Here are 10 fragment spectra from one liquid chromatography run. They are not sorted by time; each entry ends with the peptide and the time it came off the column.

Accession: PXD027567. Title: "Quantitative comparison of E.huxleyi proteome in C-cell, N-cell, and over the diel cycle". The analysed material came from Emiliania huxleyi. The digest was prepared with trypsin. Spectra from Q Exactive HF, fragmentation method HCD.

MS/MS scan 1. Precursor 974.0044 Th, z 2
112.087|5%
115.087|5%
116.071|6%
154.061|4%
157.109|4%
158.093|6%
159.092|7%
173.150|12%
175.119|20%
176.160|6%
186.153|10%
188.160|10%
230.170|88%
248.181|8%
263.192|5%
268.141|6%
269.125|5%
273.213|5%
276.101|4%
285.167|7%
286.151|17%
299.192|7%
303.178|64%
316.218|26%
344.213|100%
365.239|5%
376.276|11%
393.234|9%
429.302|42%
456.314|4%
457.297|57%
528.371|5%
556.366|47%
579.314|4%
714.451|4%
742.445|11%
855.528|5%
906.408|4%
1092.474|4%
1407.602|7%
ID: (tmt)-NIVWIGEC(cam)ISQDQR
Certainty: 0.99
Peak labels: 344.213 b1 | 230.170 cleaved tag | 303.178 y2 | 457.297 b2 | 556.366 b3 | 429.302 a2 | 316.218 a1 | 175.119 y1 | 286.151 y2-17 | 742.445 b4 | 159.092 imm W | 285.167 y2-18 | 158.093 y1-17 | 112.087 imm R-17 | 855.528 b5 | 528.371 a3 | 157.109 y1-18 | 906.408 y7 | 1092.474 y9 | 714.451 a4
RT (min): 177.0

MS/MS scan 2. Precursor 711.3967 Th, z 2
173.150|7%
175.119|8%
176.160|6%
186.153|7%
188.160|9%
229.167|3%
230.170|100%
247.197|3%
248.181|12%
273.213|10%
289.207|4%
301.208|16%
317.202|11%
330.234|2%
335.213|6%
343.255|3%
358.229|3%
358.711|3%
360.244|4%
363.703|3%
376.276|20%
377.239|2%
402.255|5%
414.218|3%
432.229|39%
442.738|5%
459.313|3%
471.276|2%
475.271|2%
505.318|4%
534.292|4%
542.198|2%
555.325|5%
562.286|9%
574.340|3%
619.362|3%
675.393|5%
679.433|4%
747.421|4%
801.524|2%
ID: (tmt)-ATC(cam)IGANEK(tmt)
Certainty: 0.99
Peak labels: 230.170 cleaved tag | 376.276 y1 | 301.208 b1 | 273.213 a1 | 562.286 b3 | 402.255 b2 | 534.292 a3 | 747.421 y5 | 505.318 y2 | 619.362 y3
RT (min): 42.6

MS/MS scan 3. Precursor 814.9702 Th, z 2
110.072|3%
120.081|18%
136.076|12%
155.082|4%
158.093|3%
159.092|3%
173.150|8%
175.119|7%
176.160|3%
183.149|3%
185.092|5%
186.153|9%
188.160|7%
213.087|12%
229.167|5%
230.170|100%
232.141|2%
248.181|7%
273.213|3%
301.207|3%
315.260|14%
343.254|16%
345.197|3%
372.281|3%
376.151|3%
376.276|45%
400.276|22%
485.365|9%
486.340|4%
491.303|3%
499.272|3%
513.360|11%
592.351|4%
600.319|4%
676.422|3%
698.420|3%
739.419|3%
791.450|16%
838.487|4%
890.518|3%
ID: (tmt)-LGLYDVFTDK(tmt)
Certainty: 0.99
Peak labels: 230.170 cleaved tag | 376.276 y1 | 400.276 b2 | 120.081 imm F | 791.450 b5 | 343.254 b1 | 315.260 a1 | 136.076 imm Y | 513.360 b3 | 485.365 a3 | 592.351 y3 | 838.487 y5 | 739.419 y4 | 491.303 y2 | 676.422 b4 | 890.518 b6 | 372.281 a2
RT (min): 203.8

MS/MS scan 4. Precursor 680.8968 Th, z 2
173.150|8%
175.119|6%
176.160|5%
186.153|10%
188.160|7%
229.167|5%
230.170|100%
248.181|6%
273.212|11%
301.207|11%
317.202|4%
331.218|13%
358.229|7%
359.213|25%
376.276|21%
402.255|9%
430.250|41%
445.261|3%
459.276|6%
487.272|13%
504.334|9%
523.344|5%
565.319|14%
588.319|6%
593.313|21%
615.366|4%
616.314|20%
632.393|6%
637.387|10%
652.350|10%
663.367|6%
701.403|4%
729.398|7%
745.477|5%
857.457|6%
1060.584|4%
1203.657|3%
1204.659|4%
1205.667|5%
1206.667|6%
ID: (tmt)-AGEELQQK(tmt)
Certainty: 0.99
Peak labels: 230.170 cleaved tag | 376.276 y1 | 616.314 b4 | 487.272 b3 | 273.212 a1 | 301.207 b1 | 504.334 y2 | 729.398 b5 | 358.229 b2 | 632.393 y3 | 459.276 a3 | 857.457 b6 | 588.319 a4 | 745.477 y4 | 1060.584 y7 | 615.366 y3-17 | 701.403 a5
RT (min): 39.8

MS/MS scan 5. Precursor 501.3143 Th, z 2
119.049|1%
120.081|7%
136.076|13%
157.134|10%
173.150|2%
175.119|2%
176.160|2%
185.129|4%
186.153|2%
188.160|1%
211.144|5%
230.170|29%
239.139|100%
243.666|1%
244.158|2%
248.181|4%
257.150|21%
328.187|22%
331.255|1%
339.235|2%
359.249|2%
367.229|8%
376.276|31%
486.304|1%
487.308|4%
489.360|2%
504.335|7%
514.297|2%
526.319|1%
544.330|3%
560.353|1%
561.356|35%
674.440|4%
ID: (ac)-TIAIGQK(tmt)
Certainty: 0.99
Peak labels: 239.139 b2-18 | 561.356 y3 | 376.276 y1 | 230.170 cleaved tag | 328.187 b3 | 257.150 b2 | 157.134 int(IA-28) | 504.335 y2 | 185.129 int(IA) | 487.308 y2-17 | 674.440 y4 | 544.330 y3-17 | 359.249 y1-17
RT (min): 101.2

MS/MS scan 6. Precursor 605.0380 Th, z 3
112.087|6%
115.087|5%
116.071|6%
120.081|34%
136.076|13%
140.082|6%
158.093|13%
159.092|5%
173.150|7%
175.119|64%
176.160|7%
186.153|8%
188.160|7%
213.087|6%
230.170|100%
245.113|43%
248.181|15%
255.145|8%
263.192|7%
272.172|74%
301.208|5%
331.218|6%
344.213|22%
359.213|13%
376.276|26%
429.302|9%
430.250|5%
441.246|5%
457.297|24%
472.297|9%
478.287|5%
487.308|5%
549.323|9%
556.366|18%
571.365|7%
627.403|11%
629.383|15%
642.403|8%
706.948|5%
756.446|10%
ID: (tmt)-NLVAEVSLK(tmt)EPR
Certainty: 0.99
Peak labels: 230.170 cleaved tag | 272.172 y2 | 175.119 y1 | 457.297 b2 | 344.213 b1 | 556.366 b3 | 158.093 y1-17 | 627.403 b4 | 756.446 b5 | 429.302 a2 | 255.145 y2-17 | 112.087 imm R-17 | 706.948 b9^2+ | 487.308 int(K(tmt)E)
RT (min): 133.9

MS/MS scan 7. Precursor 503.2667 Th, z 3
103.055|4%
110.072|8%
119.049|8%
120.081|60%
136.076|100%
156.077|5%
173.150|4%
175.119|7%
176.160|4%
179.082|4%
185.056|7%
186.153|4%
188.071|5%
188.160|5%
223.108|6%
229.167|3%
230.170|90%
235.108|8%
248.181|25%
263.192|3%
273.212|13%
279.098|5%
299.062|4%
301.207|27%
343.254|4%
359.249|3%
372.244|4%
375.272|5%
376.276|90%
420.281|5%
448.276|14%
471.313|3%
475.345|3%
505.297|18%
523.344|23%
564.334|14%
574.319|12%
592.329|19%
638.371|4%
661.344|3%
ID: (tmt)-AFGSYDDFK(tmt)
Certainty: 0.99
Peak labels: 136.076 imm Y | 230.170 cleaved tag | 376.276 y1 | 120.081 imm F | 301.207 b1 | 523.344 y2 | 592.329 b4 | 505.297 b3 | 564.334 a4 | 448.276 b2 | 273.212 a1 | 574.319 b4-18 | 279.098 int(YD) | 420.281 a2 | 638.371 y3 | 359.249 y1-17
RT (min): 140.4

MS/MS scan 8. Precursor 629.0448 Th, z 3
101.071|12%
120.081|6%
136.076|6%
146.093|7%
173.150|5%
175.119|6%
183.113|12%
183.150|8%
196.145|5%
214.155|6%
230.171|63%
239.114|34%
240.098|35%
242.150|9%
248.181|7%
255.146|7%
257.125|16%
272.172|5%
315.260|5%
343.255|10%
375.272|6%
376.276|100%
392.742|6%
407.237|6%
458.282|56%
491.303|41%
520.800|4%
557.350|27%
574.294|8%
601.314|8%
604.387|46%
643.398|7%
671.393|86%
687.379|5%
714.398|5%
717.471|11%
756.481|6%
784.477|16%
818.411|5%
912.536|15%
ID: (tmt)-LDVNLQQQIIDK(tmt)
Certainty: 0.99
Peak labels: 376.276 y1 | 671.393 b4 | 230.171 cleaved tag | 458.282 b2 | 604.387 y3 | 491.303 y2 | 557.350 b3 | 784.477 b5 | 257.125 int(QQ) | 912.536 b6 | 101.071 imm Q | 717.471 y4 | 343.255 b1 | 242.150 int(LQ) | 643.398 a4 | 756.481 a5 | 214.155 int(LQ-28) | 315.260 a1
RT (min): 180.4

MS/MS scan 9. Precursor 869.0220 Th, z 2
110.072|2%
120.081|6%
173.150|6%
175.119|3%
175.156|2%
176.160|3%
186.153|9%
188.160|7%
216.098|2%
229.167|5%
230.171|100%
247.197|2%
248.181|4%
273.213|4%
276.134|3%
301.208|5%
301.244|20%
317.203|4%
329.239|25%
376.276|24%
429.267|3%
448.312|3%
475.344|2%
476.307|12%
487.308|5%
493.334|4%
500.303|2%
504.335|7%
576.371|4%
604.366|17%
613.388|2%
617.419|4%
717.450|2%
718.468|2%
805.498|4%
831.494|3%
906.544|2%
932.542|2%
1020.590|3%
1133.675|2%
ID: (tmt)-VFQINTSTLQK(tmt)
Certainty: 0.99
Peak labels: 230.171 cleaved tag | 329.239 b1 | 376.276 y1 | 301.244 a1 | 604.366 b3 | 476.307 b2 | 504.335 y2 | 120.081 imm F | 487.308 y2-17 | 576.371 a3 | 617.419 y3 | 805.498 y5 | 1020.590 y7 | 831.494 b5 | 448.312 a2 | 276.134 int(FQ) | 718.468 y4 | 717.450 b4 | 1133.675 y8 | 906.544 y6 | 216.098 int(NT) | 932.542 b6
RT (min): 163.9

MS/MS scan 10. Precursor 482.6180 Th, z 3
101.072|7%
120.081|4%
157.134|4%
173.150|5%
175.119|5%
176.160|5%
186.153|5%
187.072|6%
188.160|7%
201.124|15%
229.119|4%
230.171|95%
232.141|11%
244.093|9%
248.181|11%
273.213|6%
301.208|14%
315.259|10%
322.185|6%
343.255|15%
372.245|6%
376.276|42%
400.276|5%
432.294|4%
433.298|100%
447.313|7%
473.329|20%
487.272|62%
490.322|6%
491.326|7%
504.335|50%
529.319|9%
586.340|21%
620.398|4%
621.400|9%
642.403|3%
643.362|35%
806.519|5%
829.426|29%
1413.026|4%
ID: (tmt)-AADVGADLAGK(tmt)
Certainty: 0.99
Peak labels: 433.298 y2 | 230.171 cleaved tag | 487.272 b3 | 504.335 y3 | 376.276 y1 | 643.362 b5 | 829.426 b7 | 586.340 b4 | 201.124 int(DL-28) | 301.208 b1 | 244.093 int(GAD) | 372.245 b2 | 187.072 int(AD) | 273.213 a1 | 229.119 int(DL)
RT (min): 101.0